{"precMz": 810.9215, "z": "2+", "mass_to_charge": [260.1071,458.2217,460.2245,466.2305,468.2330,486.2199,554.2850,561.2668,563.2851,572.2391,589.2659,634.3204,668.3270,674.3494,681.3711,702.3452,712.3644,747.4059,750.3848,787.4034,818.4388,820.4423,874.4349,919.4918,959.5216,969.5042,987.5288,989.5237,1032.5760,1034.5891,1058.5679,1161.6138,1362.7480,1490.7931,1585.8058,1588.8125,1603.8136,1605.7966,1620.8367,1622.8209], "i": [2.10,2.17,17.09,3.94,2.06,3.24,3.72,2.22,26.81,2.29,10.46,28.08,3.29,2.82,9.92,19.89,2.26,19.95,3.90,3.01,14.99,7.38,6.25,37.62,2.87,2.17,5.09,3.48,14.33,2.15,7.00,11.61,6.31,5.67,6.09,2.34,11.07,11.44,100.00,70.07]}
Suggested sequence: MQK[Lactyl]EITALAPSTMK
Probability correct: 75%
Peak annotations: 260.1071 (b2) | 458.2217 (int. QK[Lactyl]E) | 460.2245 (b3) | 466.2305 (y4) | 561.2668 (a4) | 563.2851 (y5) | 572.2391 (b4-NH3) | 589.2659 (b4) | 634.3204 (y6) | 674.3494 (a5) | 681.3711 (y12(2+)) | 702.3452 (b5) | 747.4059 (y7) | 818.4388 (y8) | 874.4349 (b7) | 919.4918 (y9) | 959.5216 (a8) | 969.5042 (b8-H2O) | 987.5288 (b8) | 1032.5760 (y10) | 1058.5679 (b9) | 1161.6138 (y11) | 1620.8367 (parent)

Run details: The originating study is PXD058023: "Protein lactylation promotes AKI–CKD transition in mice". Sample: Mus musculus. Digestion: trypsin. The spectra were recorded on timsTOF Pro. Fragment m/z values are singly charged equivalents where a charge could be assigned, and as recorded otherwise.